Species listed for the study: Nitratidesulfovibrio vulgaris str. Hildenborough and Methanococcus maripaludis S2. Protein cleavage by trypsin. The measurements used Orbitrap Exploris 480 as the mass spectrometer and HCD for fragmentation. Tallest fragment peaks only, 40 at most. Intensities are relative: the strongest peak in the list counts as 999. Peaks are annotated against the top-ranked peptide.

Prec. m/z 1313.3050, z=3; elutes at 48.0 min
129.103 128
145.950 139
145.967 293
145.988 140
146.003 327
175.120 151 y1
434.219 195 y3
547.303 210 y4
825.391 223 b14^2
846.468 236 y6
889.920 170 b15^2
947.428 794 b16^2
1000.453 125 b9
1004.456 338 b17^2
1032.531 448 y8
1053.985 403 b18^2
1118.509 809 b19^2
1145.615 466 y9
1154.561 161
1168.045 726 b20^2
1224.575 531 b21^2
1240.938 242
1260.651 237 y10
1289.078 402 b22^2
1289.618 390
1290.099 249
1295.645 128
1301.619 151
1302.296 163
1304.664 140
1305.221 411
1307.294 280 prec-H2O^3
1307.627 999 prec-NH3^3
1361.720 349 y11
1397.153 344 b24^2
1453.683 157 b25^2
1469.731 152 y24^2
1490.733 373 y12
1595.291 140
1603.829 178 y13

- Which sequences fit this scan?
  SMTAEETHLNHRLEEDNVEVIETDLGEWIIQMR 0.99

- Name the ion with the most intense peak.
  The peak at m/z 1307.627 is prec-NH3^3: the whole peptide after loss of ammonia.

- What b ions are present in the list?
  b9, b14, b15, b16, b17, b18, b19, b20, b21, b22, b24 and b25.